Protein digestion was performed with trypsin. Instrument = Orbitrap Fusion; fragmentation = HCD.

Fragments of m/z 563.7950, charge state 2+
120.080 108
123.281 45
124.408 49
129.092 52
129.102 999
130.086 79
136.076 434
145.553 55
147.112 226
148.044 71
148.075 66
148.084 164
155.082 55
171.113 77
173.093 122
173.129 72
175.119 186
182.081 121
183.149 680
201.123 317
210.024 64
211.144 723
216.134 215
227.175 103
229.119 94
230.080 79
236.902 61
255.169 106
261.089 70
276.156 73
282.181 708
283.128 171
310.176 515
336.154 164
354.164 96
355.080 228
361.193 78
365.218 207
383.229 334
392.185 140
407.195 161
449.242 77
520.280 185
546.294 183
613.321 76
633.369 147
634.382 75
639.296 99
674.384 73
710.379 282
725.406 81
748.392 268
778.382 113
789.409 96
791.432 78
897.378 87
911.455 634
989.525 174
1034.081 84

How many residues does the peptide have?
9 residues in total.

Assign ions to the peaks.
129.10 (y1-H2O+), 130.09 (y1-NH3+), 136.08 (imm Y), 147.11 (y1+), 216.13 (b2+), 276.16 (y2+), 361.19 (b3-H2O+), 392.19 (int YDI), 407.20 (y3+), 520.28 (y4+), 633.37 (y5+), 748.39 (y6+), 911.46 (y7+)

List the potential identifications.
SKYDILMEK (99%)

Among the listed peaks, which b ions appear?
b2.

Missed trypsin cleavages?
Uncut after K2; total 1.

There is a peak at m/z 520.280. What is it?
m/z 520.280 is due to y4+, that is, the last 4 residues (LMEK), charge 1+.